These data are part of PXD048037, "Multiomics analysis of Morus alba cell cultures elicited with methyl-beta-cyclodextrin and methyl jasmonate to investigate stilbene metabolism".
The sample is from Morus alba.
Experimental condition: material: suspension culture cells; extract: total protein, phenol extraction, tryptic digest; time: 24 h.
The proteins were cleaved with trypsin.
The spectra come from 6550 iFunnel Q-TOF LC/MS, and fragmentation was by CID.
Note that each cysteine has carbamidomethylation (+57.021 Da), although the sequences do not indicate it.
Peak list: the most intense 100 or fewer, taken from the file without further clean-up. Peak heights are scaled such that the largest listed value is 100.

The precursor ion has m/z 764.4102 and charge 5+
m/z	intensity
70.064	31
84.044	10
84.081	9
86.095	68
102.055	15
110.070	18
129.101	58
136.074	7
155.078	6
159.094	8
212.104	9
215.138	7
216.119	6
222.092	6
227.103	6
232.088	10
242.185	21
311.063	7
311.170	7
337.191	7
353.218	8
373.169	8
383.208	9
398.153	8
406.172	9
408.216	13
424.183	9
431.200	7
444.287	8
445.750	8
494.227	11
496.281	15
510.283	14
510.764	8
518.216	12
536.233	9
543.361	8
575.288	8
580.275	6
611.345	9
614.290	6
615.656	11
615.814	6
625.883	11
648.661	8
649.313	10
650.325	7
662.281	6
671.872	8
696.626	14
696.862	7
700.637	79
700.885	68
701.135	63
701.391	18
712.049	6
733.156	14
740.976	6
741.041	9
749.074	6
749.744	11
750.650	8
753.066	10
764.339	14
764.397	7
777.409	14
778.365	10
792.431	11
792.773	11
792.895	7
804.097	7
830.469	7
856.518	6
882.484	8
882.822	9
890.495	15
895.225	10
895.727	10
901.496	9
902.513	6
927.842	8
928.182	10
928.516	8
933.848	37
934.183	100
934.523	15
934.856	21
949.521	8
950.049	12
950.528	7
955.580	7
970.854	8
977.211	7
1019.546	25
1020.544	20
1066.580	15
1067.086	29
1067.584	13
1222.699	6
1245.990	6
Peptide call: LKPTSSYLEPGGTIEIPHPLESLHHEVELAVVIGR
How sure: highly likely
Elemental formula: C173H277N45O52
Cleavages seen: 15 of 34
Protein match: Acylpyruvase FAHD1 (L484_007204, W9SF71)
Protein positions: 42-76
Neutral mass: 3817.015 Da
Explained peaks:
mz,ion
934.183,y26 3+ M+1
86.095,Imm-L/I
933.848,y26 3+
70.064,Imm-P
1067.086,y19 2+ M+1
1019.546,b9
934.856,y26 3+ M+3
242.185,b2
1020.544,b9 M+1
110.070,Imm-H
934.523,y26 3+ M+2
102.055,Imm-E
1066.580,y19 2+
890.495,b8
777.409,b7
510.283,b9 2+
1067.584,y19 2+ M+2
649.313,internal-PTSSYL
84.044,Imm-E-H2O
882.822,y24 3+ M+1
84.081,Imm-K-NH3
536.233,internal-PTSSY
611.345,y11 2+
901.496,y25 3+
212.104,internal-PGG
445.750,b8 2+
882.484,y24 3+
373.169,internal-PTSS
543.361,y5
444.287,y4
949.521,y17 2+
136.074,Imm-Y
955.580,y9
856.518,y8
615.814,b12 2+
749.074,y20 3+